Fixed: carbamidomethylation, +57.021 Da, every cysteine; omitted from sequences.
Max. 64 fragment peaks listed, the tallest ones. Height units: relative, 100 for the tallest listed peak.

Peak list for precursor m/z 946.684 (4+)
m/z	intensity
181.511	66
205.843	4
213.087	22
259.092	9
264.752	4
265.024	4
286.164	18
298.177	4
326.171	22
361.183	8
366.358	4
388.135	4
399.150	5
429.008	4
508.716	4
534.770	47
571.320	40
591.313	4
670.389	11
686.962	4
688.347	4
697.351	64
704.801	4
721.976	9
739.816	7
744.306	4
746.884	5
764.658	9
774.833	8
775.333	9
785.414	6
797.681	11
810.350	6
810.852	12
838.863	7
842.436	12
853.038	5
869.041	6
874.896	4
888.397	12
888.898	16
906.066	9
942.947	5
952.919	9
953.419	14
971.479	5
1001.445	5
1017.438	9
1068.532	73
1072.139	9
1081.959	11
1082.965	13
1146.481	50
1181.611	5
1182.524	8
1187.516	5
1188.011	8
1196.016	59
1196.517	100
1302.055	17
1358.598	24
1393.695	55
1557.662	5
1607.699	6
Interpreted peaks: int PD 213.087; int EE 259.092; y5(2+) 286.164; int EVP 326.171; y3 361.183; int EEE 388.135; int PEGD 399.150; b9(2+) 508.716; y10(2+) 534.770; y5 571.320; y11(2+) 591.313; y6 670.389; y13-H2O(2+) 688.347; y13(2+) 697.351; y14(2+) 746.884; b22(3+) 764.658; b15(2+) 774.833; b15(2+) iso1 775.333; y7 785.414; b23(3+) 797.681; b16(2+) 810.350; b17(2+) 838.863; y8 842.436; b18(2+) 888.397; b18(2+) iso1 888.898; b26(3+) 906.066; b19(2+) 952.919; b19(2+) iso1 953.419; y9 971.479; b20(2+) 1017.438; y10 1068.532; b21(2+) 1081.959; b22(2+) 1146.481; y11 1181.611; b23(2+) 1196.016; b23(2+) iso1 1196.517; b25(2+) 1302.055; b26(2+) 1358.598; y13 1393.695; b30(2+) 1557.662
Sequences that fit:
1. KRGAEDDEDMSTAAAAGVEEEEVPDLPEGDVPLGER (high)
Protein match: Small-subunit processome Utp12 domain-containing protein (CHLRE_12g538500v5, A0A2K3D5C1)
Location: 445-480
Protein's organism: Chlamydomonas reinhardtii
Residues the ladder does not order: K1-D9, M10-A15, P24-D25, P32-L33, G34-R36

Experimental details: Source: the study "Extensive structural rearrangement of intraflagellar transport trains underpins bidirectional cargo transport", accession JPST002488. Source species: Chlamydomonas reinhardtii. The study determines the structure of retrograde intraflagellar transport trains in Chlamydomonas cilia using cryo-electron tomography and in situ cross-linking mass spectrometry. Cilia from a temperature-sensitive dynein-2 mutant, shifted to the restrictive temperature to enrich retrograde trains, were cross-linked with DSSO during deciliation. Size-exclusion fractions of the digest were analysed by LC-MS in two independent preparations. The sample: strain: CC-4422 (dhc1b-3, mt+); genotype: dhc1b-3 temperature-sensitive dynein-2 heavy chain mutant; material: cilia; treatment: 34 °C for 10 hours, in situ DSSO cross-linking; medium: Tris-acetate-phosphate (TAP); extract: DSSO cross-linked peptides, size exclusion chromatography fraction; fraction: SEC A4. Peptides were generated by digestion with trypsin. The spectra were recorded on Orbitrap Eclipse.